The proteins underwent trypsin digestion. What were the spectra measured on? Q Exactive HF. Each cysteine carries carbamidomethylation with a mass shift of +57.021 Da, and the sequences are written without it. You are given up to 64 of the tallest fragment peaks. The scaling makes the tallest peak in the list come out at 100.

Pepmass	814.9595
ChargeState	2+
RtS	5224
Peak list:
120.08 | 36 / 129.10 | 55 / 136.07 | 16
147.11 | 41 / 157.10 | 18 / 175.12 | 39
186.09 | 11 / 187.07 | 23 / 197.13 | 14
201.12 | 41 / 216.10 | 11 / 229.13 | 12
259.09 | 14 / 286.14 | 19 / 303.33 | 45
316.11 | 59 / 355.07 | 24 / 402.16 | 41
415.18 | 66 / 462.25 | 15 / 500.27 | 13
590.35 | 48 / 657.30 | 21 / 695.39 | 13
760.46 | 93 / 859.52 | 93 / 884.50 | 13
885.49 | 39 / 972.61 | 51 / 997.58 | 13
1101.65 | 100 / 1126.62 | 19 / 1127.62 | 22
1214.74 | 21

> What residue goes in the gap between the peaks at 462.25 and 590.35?
Delta = 128.10; match: lysine (K) (residue mass 128.09).

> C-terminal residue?
K, lysine.

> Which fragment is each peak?
y1 +K: 147.11
y4 +DTV: 462.25
y5 +K: 590.35
y7 +GI: 760.46
y8 +V: 859.52
y9 +I: 972.61
y10 +E: 1101.65
y11 +I: 1214.74
b2 +VG: 157.10
b3 +E: 286.14
b4 +E: 415.18
b6 +IE: 657.30
a2: 129.10
int GE: 187.07
int TV: 201.12
int EE: 259.09
int GEE: 316.11

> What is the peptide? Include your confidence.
{"VGEEIEIVGIKDTVK": "very strong, 99%"}

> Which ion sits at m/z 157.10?
Assignment for m/z 157.10: b2, i.e. the first 2 residues (VG), charge 1+.

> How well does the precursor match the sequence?
The mass error is +0.7 ppm, as the calculated m/z is 814.9589.

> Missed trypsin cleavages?
The peptide has 1, after K11.